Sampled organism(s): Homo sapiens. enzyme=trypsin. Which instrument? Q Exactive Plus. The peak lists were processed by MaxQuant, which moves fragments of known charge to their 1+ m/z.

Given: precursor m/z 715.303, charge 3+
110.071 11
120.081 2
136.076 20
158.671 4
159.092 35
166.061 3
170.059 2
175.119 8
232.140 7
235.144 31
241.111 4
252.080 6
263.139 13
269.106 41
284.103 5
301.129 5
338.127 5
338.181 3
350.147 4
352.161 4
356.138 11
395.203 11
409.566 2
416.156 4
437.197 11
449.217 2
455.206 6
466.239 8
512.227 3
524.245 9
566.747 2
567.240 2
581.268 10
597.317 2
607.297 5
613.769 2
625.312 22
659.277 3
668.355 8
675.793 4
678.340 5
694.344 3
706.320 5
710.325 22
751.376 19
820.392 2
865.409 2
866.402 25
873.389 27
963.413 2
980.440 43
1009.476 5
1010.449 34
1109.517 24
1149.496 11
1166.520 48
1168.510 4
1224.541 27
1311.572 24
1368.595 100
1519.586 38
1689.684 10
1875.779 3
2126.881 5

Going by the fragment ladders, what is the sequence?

The neutral mass calculated from the precursor m/z 715.303 and charge 3+ is 2142.887 Da.

From a start of water plus a proton (19.018), the y ions read from the C-terminal end:
y1 175.119: +156.101 = R
y2 232.140: +57.021 = G
y3 395.203: +163.063 = Y
y4 524.245: +129.042 = E
y5 710.325: +186.080 = W
y6 873.389: +163.064 = Y
y7 1010.449: +137.060 = H
y8 1109.517: +99.068 = V
y9 1224.541: +115.024 = D
y10 1311.572: +87.031 = S
y11 1368.595: +57.023 = G
y12 1519.586: +150.991 = C(+47.98)
y14 1689.684: +170.098 = a gap (could be A + V, or G + L/I, in either order)
y ion 1875.779: +186.095 = a gap (could be W, or S + V, in either order)
From the final y ion to the full peptide (MH+): 268.12 = a gap (could be H + M, in either order)

Start at 1.007 (a proton) and follow the b series from the N-terminus:
b2 269.106: +268.099 = a gap (could be H + M, in either order)
b3 356.138: +87.032 = S
b4 455.206: +99.068 = V
b5 512.227: +57.021 = G
b6 625.312: +113.085 = L/I

These steps get as far as [gap 268.099]SVGLC(triox)GSDVHYWEYGR, leaving the gaps open. Read L as L or I.

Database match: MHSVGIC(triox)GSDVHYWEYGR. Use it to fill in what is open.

268.099: MH, 268.099 by calculation
Calculated mass 2142.889 Da; observed 2142.887 Da.

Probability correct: 0.90
What each peak is: y(1) at 175.119; y(2) at 232.140; y(3) at 395.203; y(4) at 524.245; y(5) at 710.325; y(6) at 873.389; y(6)++ at 437.197; y(7) at 1010.449; y(8) at 1109.517; y(9) at 1224.541; y(10) at 1311.572; y(11) at 1368.595; y(12) at 1519.586; y(14) at 1689.684; y(16) at 1875.779; b(2) at 269.106; b(3) at 356.138; b(4) at 455.206; b(5) at 512.227; b(6) at 625.312; y(11)-H2O++ at 675.793; b(3)-H2O at 338.127; b(6)-H2O at 607.297; a(2) at 241.111; a(6) at 597.317; internal-HY at 301.129; internal-YW at 350.147; internal-DVH at 352.161; immonium H at 110.071; immonium Y at 136.076; immonium W at 159.092